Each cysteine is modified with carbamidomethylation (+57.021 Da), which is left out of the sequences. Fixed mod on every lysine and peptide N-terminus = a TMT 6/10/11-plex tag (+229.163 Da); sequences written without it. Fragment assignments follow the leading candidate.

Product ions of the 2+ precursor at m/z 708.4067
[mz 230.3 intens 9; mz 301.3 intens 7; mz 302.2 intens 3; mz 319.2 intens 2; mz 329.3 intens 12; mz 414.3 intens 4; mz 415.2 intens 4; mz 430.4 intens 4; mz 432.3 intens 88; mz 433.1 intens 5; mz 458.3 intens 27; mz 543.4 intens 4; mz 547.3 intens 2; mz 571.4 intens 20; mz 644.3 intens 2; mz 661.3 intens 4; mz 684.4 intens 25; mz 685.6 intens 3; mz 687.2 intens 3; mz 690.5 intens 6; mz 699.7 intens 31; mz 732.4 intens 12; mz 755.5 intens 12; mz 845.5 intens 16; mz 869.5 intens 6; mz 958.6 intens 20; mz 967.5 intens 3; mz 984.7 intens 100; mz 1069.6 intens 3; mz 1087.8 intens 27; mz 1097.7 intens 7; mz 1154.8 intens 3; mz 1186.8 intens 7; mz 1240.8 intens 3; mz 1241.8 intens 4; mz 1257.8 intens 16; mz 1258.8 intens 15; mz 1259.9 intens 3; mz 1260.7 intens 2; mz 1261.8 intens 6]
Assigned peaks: {"y3 +GSR": 319.2, "y4 +L": 432.3, "y5 +D": 547.3, "y6 +N": 661.3, "y7 +A": 732.4, "y8 +I": 845.5, "y9 +I": 958.6, "y10 +E": 1087.8, "b1 +V": 329.3, "b2 +E": 458.3, "b3 +I": 571.4, "b4 +I": 684.4, "b5 +A": 755.5, "b6 +N": 869.5, "b7 +D": 984.7, "b8 +L": 1097.7, "b9 +G": 1154.8, "b10 +S": 1241.8, "y4-NH3": 415.2, "y6-NH3": 644.3, "y10-H2O": 1069.6, "b7-NH3": 967.5, "a2": 430.4, "a3": 543.4, "precursor-H2O^2": 699.7, "y4 M+1": 433.1, "b4 M+1": 685.6}
Possible peptides:
#1 VEIIANDLGSR - 99%
Modified residues: only the fixed ones
Mass error: +0.4 ppm
Backbone bonds with an ion: 10 of 10
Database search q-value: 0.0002
Source protein: Luminal-binding protein 4 (PAPYR_3039, A0ABQ8UTB7)
Residues: 156-166
Observed mass: 1414.799 Da
Order not fixed by the main ion series: none

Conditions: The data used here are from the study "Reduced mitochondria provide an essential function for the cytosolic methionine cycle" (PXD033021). The sample material stems from Paratrimastix pyriformis. Recorded for this sample: material: cells; tmt channels: differential centrifugation subcellular fractions (LOPIT). Protease: trypsin. Instrument: Orbitrap Fusion (fragmentation by CID). The fragment scans are low resolution (about ±0.5 m/z).